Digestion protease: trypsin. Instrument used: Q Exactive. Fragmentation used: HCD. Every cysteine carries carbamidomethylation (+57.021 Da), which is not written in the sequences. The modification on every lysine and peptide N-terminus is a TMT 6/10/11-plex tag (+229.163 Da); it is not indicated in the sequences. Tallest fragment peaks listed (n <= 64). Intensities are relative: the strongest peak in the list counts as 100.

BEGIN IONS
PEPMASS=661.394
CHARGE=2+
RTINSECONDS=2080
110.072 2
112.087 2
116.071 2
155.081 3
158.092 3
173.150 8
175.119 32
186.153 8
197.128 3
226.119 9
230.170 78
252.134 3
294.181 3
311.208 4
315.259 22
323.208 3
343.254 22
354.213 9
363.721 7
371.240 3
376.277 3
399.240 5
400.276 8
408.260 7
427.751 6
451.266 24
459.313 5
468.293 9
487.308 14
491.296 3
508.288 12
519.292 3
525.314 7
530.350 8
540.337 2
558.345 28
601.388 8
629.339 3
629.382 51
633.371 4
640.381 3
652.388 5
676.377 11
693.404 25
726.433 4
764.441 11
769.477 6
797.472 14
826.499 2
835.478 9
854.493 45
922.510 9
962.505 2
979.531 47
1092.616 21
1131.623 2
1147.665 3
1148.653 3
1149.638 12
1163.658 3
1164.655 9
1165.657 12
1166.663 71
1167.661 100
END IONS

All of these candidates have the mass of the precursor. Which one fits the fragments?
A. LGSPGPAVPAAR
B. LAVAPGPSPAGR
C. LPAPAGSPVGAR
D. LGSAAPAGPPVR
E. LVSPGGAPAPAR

Answer: D

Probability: 0.99
Explained peaks: 230.170 (whole tag), 629.382 (b5), 979.531 (y11), 854.493 (b8), 175.119 (y1), 558.345 (b4), 693.404 (y7), 451.266 (y4-NH3), 343.254 (b1), 315.259 (a1), 797.472 (b7), 487.308 (b3), 508.288 (y5-NH3), 764.441 (y8), 676.377 (y7-NH3), 226.119 (internal PAG), 922.510 (y10), 835.478 (y9), 354.213 (y3-NH3), 468.293 (y4), 601.388 (a5), 530.350 (a4), 400.276 (b2), 525.314 (y5), 769.477 (a7), 652.388 (parent-H2O(2+)), 459.313 (a3), 726.433 (b6), 1147.665 (b11), 155.081 (internal GP), 252.134 (internal GPP), 158.092 (y1-NH3), 294.181 (internal PPV), 519.292 (internal PAGPPV), 197.128 (internal PV), 371.240 (y3), 826.499 (a8), 540.337 (b4-H2O), 112.087 (imm. R-NH3), 962.505 (y11-NH3)